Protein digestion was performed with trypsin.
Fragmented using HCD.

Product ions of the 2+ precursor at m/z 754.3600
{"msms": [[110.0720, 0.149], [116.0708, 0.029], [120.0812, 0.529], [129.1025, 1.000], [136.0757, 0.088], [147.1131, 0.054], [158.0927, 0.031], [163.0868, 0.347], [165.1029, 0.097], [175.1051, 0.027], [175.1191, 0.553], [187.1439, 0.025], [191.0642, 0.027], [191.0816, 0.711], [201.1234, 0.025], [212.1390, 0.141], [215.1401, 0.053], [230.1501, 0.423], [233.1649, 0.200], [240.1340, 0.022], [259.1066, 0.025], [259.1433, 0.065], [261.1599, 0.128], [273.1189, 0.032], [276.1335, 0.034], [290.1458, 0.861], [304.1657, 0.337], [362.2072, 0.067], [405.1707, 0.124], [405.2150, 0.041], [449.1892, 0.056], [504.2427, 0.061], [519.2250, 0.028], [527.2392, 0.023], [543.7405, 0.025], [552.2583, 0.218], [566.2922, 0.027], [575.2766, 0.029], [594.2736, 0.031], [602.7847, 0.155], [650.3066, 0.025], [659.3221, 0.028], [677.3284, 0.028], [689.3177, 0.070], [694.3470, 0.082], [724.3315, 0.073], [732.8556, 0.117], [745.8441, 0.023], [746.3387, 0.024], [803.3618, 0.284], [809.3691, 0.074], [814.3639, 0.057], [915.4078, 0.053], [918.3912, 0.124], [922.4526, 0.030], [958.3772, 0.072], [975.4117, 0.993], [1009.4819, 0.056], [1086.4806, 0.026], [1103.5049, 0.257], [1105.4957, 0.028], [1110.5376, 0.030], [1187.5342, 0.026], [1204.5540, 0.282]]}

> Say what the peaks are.
y1 +R = 175.1191, y2 +D = 290.1458, y3 +D = 405.1707, y4 +V = 504.2427, y5 +A = 575.2766, y6 +N = 689.3177, y7 +N = 803.3618, y8 +D = 918.3912, y9 +G = 975.4117, y10 +K = 1103.5049, y10^2 = 552.2583, y11 +T = 1204.5540, y11^2 = 602.7847, y12^2 +L = 659.3221, b1 +[Carbamyl]-F = 191.0816, b2 +L = 304.1657, b3 +T = 405.2150, y1-17 = 158.0927, y2-17 = 273.1189, y9-17 = 958.3772, y10-17 = 1086.4806, y10-17^2 = 543.7405, y11-17 = 1187.5342, y11-17^2 = 594.2736, a1 = 163.0868, precursor-17^2 = 745.8441, int. LT-28 = 187.1439, int. TK-18 = 212.1390, int. LT = 215.1401, int. TK = 230.1501, imm(F) = 120.0812

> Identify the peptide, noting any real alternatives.
[Carbamyl]-FLTKGDNNAVDDR
Chance of being right: 99%
Not ruled out: nothing close

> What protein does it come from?
Signal peptidase complex catalytic subunit SEC11A (SEC11A, P67812), residues 111 to 123 (other genes whose proteins hold it: 1).